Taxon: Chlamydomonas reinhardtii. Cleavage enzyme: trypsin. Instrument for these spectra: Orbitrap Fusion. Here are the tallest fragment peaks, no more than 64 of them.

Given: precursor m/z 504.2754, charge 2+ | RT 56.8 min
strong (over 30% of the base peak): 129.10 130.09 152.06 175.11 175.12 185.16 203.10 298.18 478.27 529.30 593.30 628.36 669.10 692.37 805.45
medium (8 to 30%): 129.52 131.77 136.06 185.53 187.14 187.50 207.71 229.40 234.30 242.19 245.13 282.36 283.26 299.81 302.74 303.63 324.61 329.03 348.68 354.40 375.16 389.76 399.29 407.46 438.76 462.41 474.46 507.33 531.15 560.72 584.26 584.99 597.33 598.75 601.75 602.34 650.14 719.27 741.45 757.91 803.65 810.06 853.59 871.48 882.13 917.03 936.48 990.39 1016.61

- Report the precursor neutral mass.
  Result 1006.536 Da; calc: (m/z − 1.00728) × 2.

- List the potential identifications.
  TTLVDAM[Oxidation]LK
ID confidence: 99%

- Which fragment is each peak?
  129.10 y1-H2O
130.09 y1-NH3
175.11 a2
203.10 b2
298.18 b3-H2O
478.27 y4
529.30 y5-CH4SO
593.30 y5
628.36 y6-CH4SO
692.37 y6
741.45 y7-CH4SO
805.45 y7

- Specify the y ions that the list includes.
  y4, y5, y6 and y7.